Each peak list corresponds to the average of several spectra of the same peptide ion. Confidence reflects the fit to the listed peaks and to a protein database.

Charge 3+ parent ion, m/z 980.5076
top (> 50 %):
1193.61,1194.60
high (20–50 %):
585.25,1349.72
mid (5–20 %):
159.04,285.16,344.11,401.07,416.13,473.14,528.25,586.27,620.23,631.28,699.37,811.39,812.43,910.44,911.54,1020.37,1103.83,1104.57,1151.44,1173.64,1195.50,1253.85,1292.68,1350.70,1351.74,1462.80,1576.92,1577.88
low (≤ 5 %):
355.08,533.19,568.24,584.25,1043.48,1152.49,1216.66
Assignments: y(4) = 528.25 | y(5) +G = 585.25 | y(7) +IL = 811.39 | y(8) +V = 910.44 | y(10) +PW = 1193.61 | y(11) +V = 1292.68 | y(12) +G = 1349.72 | y(13) +L = 1462.80 | y(14) +N = 1576.92 | y(20)++ = 1104.57 | y(23)++ +GEI = 1253.85 | b(7) = 620.23 | b(11) = 1020.37 | b(12) +M = 1151.44 | y(5)-NH3 = 568.24 | b(5)-H2O = 416.13 | b(6)-H2O = 473.14 | imm. W = 159.04 | y(5) isotope = 586.27 | y(7) isotope = 812.43 | y(8) isotope = 911.54 | b(12) isotope = 1152.49 | y(10) isotope = 1194.60 | y(12) isotope = 1350.70 | y(14) isotope = 1577.88
Proposed sequence: GGAFTGEISAEMLVNLGVPWVILGHSER
Chance of being right: 0.99
Modified residues: none; Elemental formula: C132H207N35O39S; Matched intensity: 82%; Bond coverage: 14 of 27; Order not fixed by the main ion series: G1-T5, G6-E7, S9-E11, L13-V14, P19-W20, H25-R28

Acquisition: Sampled organism(s): Zea mays. The data were collected using HCD fragmentation. Fragment m/z values are accurate only to about 0.5.